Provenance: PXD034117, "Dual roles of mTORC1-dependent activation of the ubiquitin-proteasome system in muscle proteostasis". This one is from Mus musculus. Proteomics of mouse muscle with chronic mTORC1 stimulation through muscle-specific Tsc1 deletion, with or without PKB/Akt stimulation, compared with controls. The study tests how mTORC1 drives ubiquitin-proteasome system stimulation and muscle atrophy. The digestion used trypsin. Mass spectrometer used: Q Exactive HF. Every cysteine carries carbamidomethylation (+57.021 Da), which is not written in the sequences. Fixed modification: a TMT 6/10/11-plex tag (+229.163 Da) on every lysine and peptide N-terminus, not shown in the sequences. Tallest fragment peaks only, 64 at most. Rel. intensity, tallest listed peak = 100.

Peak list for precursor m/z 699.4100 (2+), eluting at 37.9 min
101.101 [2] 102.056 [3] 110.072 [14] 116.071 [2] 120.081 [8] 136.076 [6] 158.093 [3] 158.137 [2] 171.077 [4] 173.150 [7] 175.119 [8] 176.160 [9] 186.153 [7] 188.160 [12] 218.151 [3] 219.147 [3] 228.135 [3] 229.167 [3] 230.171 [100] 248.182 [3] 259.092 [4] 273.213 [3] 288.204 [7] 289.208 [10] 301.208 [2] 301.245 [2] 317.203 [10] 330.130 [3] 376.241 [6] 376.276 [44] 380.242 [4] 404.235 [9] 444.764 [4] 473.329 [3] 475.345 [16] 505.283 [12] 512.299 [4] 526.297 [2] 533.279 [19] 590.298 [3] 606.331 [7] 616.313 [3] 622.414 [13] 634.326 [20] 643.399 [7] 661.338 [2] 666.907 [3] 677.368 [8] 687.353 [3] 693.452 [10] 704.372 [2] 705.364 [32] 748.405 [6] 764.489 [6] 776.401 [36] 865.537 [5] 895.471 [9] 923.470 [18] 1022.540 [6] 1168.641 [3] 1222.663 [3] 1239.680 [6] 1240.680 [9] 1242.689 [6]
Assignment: SSETAAFVK (prob. 0.99)
PTMs: only the fixed ones | Formula: C57[13C]8H106N12[15N]2O19 | Theoretical neutral mass: 1396.7968 Da | Mass error: +6.2 ppm | Matched intensity: 70% | Backbone bonds with an ion: 8 of 8 | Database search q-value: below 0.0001 | Protein's organism: Mus musculus | Precursor neutral mass: 1396.805 Da | Residues the ladder does not order: none
Annotation: {"imm E": 102.056, "imm F": 120.081, "intact tag": 230.171, "a1": 289.208, "b1": 317.203, "a2": 376.241, "y1": 376.276, "b2": 404.235, "y2": 475.345, "a3": 505.283, "b3": 533.279, "a4": 606.331, "b4-H2O": 616.313, "y3": 622.414, "b4": 634.326, "a5": 677.368, "b5-H2O": 687.353, "y4": 693.452, "b5": 705.364, "a6": 748.405, "y5": 764.489, "b6": 776.401, "y6": 865.537, "a7": 895.471, "b7": 923.470, "b8": 1022.540}